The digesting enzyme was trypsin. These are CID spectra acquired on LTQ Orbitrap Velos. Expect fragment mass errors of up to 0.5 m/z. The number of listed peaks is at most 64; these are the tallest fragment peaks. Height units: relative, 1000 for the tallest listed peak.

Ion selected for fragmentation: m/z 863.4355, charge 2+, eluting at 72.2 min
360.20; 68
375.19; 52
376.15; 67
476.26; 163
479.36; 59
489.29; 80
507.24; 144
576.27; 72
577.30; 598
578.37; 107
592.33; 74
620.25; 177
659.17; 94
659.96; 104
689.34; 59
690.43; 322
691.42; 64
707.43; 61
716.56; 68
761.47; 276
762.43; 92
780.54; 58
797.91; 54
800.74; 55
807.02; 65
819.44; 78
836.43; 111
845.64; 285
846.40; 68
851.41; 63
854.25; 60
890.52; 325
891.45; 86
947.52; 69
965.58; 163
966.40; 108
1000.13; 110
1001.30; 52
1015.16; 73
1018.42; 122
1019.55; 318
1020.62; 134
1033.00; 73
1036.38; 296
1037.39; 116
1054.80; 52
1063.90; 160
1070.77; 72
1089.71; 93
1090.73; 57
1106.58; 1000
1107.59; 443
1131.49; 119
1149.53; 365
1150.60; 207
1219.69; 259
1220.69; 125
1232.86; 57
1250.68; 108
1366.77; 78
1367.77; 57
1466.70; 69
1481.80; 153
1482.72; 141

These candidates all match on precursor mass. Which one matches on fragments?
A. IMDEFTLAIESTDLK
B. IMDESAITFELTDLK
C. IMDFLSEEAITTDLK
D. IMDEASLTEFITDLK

Final answer: C, IMDFLSEEAITTDLK. b and y ions matched to peaks: 10 for A, 12 for B, 22 for C and 10 for D.

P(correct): 99%
Peak assignments: 1106.58 is y10, 577.30 is y5, 1107.59 is y10 iso1, 1149.53 is b10, 890.52 is y8, 690.43 is y6, 1019.55 is y9, 1036.38 is b9, 761.47 is y7, 1219.69 is y11, 1150.60 is b10 iso1, 620.25 is b5, 965.58 is b8, 476.26 is y4, 1481.80 is y13, 507.24 is b4, 1482.72 is y13 iso1, 1020.62 is y9 iso1, 1220.69 is y11 iso1, 1018.42 is b9-H2O, 1131.49 is b10-H2O, 1037.39 is b9 iso1, 836.43 is b7, 1250.68 is b11, 966.40 is b8 iso1, 578.37 is y5 iso1, 762.43 is y7 iso1, 891.45 is y8 iso1, 489.29 is b4-H2O, 1366.77 is y12, 592.33 is a5, 947.52 is b8-H2O, 1466.70 is b13, 360.20 is b3, 807.02 is y14^2, 691.42 is y6 iso1, 707.43 is b6, 689.34 is b6-H2O, 479.36 is a4, 1367.77 is y12 iso1, 797.91 is y14-H2O^2, 375.19 is y3